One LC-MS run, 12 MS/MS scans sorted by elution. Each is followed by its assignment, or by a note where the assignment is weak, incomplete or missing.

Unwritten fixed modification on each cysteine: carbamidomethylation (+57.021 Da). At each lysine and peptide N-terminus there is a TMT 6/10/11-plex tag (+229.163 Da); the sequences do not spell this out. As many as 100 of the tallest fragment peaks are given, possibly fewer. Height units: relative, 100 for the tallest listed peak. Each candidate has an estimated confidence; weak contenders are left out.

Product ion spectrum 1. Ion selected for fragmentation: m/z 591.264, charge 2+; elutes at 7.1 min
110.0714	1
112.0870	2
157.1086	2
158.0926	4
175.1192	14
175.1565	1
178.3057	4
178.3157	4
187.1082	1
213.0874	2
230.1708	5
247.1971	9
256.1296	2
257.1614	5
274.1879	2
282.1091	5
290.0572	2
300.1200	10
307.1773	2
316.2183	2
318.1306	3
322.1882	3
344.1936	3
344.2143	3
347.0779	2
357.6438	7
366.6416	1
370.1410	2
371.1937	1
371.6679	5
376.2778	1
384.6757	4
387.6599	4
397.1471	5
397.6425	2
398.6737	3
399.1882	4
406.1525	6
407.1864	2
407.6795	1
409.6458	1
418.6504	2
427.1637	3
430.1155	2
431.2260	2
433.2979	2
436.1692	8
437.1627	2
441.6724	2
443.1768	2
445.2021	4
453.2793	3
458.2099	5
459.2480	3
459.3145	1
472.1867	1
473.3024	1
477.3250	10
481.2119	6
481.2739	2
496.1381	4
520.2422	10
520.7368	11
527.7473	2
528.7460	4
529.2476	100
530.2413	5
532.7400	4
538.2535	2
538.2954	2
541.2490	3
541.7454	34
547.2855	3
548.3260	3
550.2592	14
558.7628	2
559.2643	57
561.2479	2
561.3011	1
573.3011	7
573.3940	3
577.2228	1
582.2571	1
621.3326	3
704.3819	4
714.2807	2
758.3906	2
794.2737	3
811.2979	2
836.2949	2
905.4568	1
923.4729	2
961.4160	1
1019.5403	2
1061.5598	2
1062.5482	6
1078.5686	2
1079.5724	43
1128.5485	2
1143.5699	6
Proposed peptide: no confident match

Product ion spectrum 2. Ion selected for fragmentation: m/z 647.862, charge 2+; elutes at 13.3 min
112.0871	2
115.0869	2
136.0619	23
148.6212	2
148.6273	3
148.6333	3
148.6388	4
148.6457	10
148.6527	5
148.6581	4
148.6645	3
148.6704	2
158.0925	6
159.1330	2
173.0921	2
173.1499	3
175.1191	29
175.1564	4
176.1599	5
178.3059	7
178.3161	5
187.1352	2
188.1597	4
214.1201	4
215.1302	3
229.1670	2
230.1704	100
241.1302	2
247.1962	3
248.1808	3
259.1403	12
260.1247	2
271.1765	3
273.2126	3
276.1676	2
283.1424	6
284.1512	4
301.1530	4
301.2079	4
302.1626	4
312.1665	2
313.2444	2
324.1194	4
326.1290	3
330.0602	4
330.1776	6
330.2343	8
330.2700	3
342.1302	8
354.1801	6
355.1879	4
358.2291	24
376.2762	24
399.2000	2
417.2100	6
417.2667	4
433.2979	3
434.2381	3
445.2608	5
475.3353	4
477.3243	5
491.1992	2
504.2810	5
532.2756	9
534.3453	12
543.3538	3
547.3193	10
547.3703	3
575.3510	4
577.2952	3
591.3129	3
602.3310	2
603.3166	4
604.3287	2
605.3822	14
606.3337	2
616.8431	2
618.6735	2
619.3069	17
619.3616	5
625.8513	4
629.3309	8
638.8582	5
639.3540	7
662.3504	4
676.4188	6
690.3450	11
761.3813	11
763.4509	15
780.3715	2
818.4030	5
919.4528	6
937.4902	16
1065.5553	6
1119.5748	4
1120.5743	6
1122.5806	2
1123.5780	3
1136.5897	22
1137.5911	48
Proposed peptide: QCTAASAK - tentative, 45% or other - tentative, 55%
Explained peaks:
376.2762,y1+
534.3453,y3+
605.3822,y4+
676.4188,y5+
937.4902,y7+
358.2291,b1+
619.3069,b3+
690.3450,b4+
761.3813,b5+
919.4528,b7+
330.2343,a1+
591.3129,a3+
662.3504,a4+
638.8582,precursor-H2O++
639.3540,precursor-NH3++
301.1530,AASA internal
230.1704,tag ion

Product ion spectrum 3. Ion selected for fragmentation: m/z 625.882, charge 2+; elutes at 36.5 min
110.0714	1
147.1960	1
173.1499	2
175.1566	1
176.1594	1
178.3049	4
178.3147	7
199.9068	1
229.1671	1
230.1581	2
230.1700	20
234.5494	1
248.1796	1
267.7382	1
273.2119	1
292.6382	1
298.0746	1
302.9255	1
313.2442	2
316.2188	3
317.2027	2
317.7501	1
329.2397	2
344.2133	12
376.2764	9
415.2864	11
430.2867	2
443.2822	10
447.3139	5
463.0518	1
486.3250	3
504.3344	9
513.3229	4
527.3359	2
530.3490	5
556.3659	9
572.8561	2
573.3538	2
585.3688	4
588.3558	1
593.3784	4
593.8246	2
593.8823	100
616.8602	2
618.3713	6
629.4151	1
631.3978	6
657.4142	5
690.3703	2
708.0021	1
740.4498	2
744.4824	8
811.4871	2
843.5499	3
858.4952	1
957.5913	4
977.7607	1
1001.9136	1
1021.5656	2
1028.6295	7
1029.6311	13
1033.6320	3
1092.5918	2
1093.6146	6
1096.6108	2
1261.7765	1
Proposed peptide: NVLTM[+15.9949]AK - fair, 80% or other - speculative, 20%
Explained peaks:
376.2764,y1+
447.3139,y2+
344.2133,b1+
443.2822,b2+
556.3659,b3+
657.4142,b4+
430.2867,y2-NH3+
530.3490,y3-CH4SO+
631.3978,y4-CH4SO+
744.4824,y5-CH4SO+
843.5499,y6-CH4SO+
740.4498,b5-CH4SO+
811.4871,b6-CH4SO+
316.2188,a1+
415.2864,a2+
629.4151,a4+
593.8823,precursor-CH4SO++
230.1700,tag ion

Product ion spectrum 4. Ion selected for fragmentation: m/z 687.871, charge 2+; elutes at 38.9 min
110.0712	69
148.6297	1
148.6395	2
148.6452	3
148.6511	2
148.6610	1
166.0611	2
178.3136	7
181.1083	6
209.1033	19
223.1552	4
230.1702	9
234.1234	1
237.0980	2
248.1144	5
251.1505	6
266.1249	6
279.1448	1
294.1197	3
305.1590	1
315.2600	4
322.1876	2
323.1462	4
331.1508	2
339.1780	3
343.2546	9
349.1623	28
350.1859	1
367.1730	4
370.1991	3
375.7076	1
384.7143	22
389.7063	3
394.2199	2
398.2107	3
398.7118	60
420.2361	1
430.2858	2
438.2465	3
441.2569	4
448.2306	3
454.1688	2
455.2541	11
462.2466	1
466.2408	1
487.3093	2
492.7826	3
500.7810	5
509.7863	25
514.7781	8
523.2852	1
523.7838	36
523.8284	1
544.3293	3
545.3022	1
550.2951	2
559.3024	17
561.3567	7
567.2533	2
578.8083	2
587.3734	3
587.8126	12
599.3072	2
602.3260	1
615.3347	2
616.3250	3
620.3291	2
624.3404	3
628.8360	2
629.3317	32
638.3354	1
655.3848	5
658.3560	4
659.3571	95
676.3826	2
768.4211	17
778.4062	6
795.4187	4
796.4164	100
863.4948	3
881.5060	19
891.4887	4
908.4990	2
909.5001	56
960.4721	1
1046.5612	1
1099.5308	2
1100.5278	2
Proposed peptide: unidentified

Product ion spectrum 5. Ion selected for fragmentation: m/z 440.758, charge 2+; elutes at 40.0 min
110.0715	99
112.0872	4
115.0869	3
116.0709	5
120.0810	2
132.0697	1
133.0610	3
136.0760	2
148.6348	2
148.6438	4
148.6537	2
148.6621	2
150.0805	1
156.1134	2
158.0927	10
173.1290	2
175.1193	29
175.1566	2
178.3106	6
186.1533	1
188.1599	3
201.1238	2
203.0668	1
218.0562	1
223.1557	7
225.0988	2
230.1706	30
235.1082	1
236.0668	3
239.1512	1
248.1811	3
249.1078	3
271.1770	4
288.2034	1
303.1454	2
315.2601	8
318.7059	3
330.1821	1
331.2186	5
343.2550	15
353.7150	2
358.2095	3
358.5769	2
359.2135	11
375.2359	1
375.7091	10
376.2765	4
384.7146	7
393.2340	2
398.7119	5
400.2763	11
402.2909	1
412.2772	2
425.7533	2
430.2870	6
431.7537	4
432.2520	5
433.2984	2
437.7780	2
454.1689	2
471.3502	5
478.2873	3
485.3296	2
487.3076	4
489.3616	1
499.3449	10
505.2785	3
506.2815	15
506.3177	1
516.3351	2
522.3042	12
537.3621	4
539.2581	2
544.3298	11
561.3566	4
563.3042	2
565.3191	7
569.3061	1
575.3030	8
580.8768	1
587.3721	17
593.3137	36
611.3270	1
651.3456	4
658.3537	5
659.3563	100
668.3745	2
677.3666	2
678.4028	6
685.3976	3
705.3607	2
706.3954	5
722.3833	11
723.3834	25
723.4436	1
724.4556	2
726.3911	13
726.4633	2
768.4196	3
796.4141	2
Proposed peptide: no reliable match

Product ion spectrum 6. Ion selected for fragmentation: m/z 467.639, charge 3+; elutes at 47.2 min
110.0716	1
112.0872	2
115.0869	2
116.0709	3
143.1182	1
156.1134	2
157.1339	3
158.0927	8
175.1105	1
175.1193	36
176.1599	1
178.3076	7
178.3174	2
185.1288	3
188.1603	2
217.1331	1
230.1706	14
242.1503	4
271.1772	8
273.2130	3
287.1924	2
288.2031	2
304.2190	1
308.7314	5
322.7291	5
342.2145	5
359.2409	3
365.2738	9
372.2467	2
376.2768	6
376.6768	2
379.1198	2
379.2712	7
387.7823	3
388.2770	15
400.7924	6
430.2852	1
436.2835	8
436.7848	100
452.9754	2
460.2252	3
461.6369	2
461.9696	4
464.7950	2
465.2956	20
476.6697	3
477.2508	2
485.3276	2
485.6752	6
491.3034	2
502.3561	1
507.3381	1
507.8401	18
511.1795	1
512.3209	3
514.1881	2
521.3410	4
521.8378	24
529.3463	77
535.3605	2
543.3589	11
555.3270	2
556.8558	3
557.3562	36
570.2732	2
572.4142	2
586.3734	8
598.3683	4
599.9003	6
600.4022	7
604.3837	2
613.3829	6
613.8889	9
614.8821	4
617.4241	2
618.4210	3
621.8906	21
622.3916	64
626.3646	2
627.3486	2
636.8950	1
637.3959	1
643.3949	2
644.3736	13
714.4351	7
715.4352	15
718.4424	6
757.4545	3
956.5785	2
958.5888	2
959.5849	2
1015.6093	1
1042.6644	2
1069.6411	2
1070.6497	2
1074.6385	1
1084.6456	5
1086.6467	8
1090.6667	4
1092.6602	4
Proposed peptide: NLDKIALR - speculative, 30% or EKRGIALR - speculative, 20% or other - tentative, 50%
Explained peaks under the best match:
175.1193,y1+
288.2031,y2+
359.2409,y3+
529.3463,y7++
465.2956,b4++
1042.6644,b5+
521.8378,b5++
557.3562,b6++
158.0927,y1-NH3+
271.1772,y2-NH3+
342.2145,y3-NH3+
461.6369,precursor-H2O+++
586.3734,LDK internal
112.0872,Imm-R-NH3
230.1706,tag ion

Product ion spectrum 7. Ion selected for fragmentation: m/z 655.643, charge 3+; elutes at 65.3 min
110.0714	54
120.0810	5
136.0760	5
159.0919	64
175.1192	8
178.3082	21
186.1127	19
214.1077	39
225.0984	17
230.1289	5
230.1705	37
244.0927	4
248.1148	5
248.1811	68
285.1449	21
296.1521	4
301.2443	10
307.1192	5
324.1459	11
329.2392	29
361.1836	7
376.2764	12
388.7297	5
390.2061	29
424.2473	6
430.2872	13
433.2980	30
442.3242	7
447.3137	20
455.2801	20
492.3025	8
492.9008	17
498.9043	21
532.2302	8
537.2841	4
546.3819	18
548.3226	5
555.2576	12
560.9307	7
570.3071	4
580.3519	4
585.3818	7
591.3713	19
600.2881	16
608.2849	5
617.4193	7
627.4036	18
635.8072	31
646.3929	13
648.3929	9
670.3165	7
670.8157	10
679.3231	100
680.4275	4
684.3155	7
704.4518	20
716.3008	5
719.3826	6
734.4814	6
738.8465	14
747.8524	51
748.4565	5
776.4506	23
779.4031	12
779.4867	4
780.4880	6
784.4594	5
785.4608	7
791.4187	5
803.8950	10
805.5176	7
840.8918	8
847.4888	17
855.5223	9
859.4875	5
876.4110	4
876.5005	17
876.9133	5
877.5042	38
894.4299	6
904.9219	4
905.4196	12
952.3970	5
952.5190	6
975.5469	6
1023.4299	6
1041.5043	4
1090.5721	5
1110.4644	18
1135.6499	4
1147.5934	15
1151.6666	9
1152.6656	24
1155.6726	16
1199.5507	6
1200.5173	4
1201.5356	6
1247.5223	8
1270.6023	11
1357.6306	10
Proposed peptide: unknown

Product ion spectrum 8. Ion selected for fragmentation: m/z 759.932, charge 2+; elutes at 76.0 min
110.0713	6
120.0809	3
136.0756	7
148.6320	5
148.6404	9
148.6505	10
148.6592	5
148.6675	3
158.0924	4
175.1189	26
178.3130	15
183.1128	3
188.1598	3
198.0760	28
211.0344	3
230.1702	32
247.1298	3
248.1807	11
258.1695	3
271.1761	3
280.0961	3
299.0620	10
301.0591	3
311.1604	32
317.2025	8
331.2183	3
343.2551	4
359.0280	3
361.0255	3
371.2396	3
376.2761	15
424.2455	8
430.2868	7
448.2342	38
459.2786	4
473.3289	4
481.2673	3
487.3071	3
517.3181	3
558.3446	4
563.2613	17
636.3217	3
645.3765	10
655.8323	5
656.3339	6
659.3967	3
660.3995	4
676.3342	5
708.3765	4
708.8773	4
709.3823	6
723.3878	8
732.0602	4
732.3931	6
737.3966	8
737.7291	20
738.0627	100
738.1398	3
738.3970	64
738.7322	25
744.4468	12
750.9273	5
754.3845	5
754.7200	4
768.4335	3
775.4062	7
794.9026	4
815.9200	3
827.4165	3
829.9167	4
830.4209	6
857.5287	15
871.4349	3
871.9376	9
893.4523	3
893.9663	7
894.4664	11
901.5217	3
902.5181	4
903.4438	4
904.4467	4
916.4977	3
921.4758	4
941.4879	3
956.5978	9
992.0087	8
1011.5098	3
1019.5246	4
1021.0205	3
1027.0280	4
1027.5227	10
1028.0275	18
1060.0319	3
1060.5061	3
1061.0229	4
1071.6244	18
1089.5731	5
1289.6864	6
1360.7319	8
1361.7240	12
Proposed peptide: unknown

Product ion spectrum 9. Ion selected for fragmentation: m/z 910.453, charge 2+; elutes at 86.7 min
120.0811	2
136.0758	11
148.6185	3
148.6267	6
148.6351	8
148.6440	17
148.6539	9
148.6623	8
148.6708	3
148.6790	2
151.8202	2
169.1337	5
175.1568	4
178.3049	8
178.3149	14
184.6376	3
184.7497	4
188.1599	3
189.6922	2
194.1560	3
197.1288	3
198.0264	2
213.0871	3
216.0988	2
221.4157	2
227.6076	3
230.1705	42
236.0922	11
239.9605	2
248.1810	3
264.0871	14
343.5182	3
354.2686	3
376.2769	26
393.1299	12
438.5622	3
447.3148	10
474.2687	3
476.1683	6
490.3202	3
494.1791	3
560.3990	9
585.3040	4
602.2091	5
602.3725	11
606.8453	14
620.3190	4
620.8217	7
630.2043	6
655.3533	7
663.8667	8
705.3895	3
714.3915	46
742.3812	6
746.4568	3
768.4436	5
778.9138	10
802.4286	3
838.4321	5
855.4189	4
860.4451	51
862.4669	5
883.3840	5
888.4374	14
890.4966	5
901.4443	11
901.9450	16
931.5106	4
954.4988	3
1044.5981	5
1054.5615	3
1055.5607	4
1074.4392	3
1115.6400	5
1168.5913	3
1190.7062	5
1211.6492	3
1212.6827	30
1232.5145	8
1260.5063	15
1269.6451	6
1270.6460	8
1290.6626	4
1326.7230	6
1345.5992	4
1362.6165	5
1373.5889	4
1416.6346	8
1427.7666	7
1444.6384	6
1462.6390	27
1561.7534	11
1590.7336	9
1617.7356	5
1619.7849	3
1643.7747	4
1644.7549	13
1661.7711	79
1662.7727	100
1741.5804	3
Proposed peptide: unassigned

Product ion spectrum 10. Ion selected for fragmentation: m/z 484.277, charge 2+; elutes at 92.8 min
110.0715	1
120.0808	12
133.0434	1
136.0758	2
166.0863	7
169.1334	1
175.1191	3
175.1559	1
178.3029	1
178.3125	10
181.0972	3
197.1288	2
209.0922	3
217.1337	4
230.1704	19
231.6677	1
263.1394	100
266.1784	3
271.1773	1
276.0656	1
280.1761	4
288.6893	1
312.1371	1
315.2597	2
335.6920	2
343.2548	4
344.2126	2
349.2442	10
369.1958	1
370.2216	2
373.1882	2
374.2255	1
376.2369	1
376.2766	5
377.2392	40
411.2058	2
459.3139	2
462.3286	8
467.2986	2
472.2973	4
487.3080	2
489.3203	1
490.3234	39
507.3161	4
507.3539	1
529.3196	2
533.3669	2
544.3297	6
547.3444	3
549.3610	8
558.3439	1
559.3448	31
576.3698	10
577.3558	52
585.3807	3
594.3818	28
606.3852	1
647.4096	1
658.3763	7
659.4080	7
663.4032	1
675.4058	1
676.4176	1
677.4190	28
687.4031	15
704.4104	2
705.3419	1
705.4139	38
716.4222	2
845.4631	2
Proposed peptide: unidentified

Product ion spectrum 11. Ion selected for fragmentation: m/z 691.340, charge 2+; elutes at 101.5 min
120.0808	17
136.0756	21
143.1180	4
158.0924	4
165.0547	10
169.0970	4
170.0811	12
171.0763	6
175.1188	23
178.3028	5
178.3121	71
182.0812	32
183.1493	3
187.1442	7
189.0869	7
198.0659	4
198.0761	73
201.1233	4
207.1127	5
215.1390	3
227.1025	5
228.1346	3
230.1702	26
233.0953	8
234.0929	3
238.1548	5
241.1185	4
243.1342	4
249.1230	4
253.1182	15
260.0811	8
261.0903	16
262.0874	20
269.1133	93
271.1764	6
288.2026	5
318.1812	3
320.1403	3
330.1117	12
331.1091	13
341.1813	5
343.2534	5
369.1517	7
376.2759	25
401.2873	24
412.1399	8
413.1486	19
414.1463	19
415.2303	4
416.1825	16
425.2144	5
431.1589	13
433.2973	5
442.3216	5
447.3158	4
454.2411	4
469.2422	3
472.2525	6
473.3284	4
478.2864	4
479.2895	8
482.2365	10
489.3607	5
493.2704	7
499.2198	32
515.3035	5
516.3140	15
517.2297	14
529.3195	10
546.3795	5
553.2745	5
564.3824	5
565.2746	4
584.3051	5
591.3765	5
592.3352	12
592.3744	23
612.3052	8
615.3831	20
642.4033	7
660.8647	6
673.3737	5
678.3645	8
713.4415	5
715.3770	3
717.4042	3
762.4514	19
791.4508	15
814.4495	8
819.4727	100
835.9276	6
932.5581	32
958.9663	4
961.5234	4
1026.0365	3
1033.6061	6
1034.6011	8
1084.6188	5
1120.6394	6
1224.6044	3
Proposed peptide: no reliable match

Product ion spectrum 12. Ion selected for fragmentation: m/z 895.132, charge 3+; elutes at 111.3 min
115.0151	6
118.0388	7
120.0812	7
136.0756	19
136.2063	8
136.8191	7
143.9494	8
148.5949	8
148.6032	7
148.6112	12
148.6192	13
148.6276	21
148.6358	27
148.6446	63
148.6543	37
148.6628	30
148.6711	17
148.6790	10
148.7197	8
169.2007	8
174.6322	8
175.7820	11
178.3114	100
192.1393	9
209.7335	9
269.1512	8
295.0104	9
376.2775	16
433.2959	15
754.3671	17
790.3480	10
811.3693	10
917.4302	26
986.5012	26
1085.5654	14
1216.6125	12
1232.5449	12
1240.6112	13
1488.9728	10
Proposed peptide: unknown

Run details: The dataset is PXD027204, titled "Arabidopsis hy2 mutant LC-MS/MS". The sample was prepared from Arabidopsis thaliana. Conditions of this sample: strain: Col-4; material: seedlings; genotype: wild type; medium: half-strength Murashige and Skoog, 1% sucrose, agar; fraction: 5. The proteins were cleaved with trypsin. Recorded with HCD fragmentation (instrument: Orbitrap Fusion Lumos).